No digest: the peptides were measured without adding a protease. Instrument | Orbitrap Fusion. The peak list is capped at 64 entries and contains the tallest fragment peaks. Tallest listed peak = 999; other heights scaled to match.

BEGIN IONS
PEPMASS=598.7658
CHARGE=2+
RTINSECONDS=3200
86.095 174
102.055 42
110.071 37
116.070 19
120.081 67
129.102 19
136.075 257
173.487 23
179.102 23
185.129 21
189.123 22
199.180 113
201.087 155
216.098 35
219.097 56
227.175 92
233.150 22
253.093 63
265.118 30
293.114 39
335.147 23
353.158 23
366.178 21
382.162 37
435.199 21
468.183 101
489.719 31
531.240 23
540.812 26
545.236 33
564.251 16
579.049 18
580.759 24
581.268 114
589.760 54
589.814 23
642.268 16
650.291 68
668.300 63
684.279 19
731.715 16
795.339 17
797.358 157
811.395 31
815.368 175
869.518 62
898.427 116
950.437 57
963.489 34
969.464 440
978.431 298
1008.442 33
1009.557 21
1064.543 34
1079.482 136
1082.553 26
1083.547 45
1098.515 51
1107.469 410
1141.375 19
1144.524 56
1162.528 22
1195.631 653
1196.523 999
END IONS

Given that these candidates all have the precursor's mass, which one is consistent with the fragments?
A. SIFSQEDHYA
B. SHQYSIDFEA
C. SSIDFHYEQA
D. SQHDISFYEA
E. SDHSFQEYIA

Pick D, SQHDISFYEA.

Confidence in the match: 99%
Fragment ions: 86.10: imm(L/I); 102.06: imm(E); 110.07: imm(H); 120.08: imm(F); 136.08: imm(Y); 201.09: y2-H2O; 216.10: b2; 219.10: y2; 335.15: b3-H2O; 353.16: b3; 366.18: int(HDI); 382.16: y3; 468.18: b4; 489.72: b8²⁺; 545.24: b9-H2O²⁺; 581.27: b5; 589.76: prec-H2O²⁺; 650.29: b6-H2O; 668.30: b6; 797.36: b7-H2O; 815.37: b7; 950.44: a8; 978.43: b8; 1079.48: a9; 1107.47: b9; 1196.52: prec